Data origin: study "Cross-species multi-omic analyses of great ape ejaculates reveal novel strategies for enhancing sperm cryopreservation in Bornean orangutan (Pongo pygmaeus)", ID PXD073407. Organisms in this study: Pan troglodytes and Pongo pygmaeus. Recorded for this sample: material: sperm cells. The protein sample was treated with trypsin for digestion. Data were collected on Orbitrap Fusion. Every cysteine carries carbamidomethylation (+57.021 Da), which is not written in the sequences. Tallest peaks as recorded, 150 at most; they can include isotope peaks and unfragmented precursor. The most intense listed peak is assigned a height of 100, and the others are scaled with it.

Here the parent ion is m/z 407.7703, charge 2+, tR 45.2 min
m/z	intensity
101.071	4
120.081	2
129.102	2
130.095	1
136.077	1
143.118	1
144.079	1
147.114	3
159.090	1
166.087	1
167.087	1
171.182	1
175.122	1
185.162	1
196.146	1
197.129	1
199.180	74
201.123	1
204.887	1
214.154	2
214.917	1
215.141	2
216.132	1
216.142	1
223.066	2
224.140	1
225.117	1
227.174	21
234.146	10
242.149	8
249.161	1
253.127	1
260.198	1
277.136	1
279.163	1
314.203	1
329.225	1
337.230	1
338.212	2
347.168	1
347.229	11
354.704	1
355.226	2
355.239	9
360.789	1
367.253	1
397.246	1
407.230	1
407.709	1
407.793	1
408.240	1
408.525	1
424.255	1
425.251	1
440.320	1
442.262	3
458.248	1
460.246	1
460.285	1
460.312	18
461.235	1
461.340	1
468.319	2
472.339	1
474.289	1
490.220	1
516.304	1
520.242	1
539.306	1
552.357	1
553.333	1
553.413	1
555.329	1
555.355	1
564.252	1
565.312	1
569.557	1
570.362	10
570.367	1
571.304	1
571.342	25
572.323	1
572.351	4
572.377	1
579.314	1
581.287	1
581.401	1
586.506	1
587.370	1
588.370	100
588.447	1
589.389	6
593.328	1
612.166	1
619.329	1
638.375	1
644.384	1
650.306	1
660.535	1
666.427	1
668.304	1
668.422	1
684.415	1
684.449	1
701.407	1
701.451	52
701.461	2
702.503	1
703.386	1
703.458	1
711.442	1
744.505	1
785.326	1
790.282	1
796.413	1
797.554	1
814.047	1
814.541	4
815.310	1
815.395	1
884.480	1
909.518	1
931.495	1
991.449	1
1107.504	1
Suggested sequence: LLQILSK
Match probability: 0.98
Modifications: none; Elemental formula: C38H71N9O10; Calculated mass: 813.5324 Da; Bonds covered: 6 of 6; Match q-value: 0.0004; Neutral mass: 813.526 Da
Identified fragments: 101.071 = Q immonium, 129.102 = y1-H2O+, 147.114 = y1+, 199.180 = a2+, 201.123 = int LS, 214.154 = int LQ-CO, 216.132 = y2-H2O+, 227.174 = b2+, 234.146 = y2+, 242.149 = int LQ, 329.225 = y3-H2O+, 337.230 = b3-H2O+, 338.212 = b3-NH3+, 347.229 = y3+, 355.239 = b3+, 440.320 = a4+, 460.312 = y4+, 468.319 = b4+, 570.362 = y5-H2O+, 571.342 = y5-NH3+, 581.401 = b5+, 588.370 = y5+, 668.422 = b6+, 701.451 = y6+, 814.541 = parent+